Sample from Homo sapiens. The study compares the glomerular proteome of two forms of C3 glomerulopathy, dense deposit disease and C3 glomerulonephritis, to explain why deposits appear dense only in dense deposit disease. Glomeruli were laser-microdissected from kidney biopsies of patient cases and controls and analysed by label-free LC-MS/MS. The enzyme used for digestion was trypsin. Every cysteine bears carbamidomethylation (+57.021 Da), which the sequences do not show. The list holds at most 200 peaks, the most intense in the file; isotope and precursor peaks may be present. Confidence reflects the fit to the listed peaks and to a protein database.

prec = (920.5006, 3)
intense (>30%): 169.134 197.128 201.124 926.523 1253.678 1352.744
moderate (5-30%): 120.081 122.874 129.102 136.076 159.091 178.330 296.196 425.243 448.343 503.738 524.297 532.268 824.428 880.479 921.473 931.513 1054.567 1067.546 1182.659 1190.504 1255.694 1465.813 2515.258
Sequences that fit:
  DIPVVIDADGLWLVAQQPALIHGYR: strong
Mods: none; Molecular formula: C128H199N33O35; Theoretical neutral mass: 2758.4806 Da; Mass error: -0.2 ppm; Explained intensity: 72%; Bonds covered: 9 of 24; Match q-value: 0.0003; Species: Homo sapiens; Neutral mass: 2758.480 Da; Stretches of unproven order: D1-V4, I6-W12, P18-I21, H22-R25
Peaks accounted for: 532.268 -> y4; 926.523 -> y8; 1054.567 -> y9 +Q; 1182.659 -> y10 +Q; 1253.678 -> y11 +A; 1352.744 -> y12 +V; 1465.813 -> y13 +L; 425.243 -> b4; 524.297 -> b5 +V; 201.124 -> a2; 169.134 -> PV-CO internal; 197.128 -> PV internal; 296.196 -> PVV internal; 136.076 -> immonium Y; 159.091 -> immonium W